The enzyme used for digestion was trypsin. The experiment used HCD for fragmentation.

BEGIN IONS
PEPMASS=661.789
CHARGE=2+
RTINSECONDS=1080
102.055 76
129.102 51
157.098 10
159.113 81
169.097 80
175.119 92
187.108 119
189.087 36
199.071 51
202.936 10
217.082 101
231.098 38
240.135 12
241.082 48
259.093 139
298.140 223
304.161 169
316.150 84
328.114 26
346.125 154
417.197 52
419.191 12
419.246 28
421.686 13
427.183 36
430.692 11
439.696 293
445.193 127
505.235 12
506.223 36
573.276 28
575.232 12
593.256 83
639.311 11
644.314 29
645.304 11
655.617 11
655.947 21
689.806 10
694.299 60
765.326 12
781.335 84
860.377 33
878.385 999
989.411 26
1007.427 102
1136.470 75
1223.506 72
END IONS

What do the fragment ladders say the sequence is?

Precursor m/z 661.789 at 2+ works out to 1321.563 Da neutral mass.

For the y series, read from the C-terminus and start from water plus a proton (19.018):
y1 175.119: +156.101 = R
y2 304.161: +129.042 = E
y3 419.191: +115.030 = D
y4 506.223: +87.032 = S
y5 593.256: +87.033 = S
y6 694.299: +101.043 = T
y7 781.335: +87.036 = S
y8 878.385: +97.050 = P
y9 1007.427: +129.042 = E
y10 1136.470: +129.043 = E
y11 1223.506: +87.036 = S
The whole peptide (MH+) lies 99.06 above the last y ion, matching V

b series, read from the N-terminus, starting from a proton (1.007):
b2 187.108: +186.101 = maybe S + V; order not shown
b3 316.150: +129.042 = E
b4 445.193: +129.043 = E

Peptide matched to the spectrum: VSEEPSTSSDER, computed mass 1321.563 Da.

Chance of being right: 99%
Peaks accounted for:
102.055,immonium E
159.113,a2
169.097,b2-H2O
175.119,y1
187.108,b2
189.087,internal ST
199.071,internal SE-H2O
217.082,internal SE
231.098,internal EE-CO
241.082,internal EE-H2O
259.093,internal EE
298.140,b3-H2O
304.161,y2
316.150,b3
328.114,internal SEE-H2O
346.125,internal SEE
417.197,a4
419.191,y3
427.183,b4-H2O
430.692,y8-H2O++
439.696,y8++
445.193,b4
506.223,y4
575.232,internal PSTSSD
593.256,y5
694.299,y6
781.335,y7
860.377,y8-H2O
878.385,y8
989.411,y9-H2O
1007.427,y9
1136.470,y10
1223.506,y11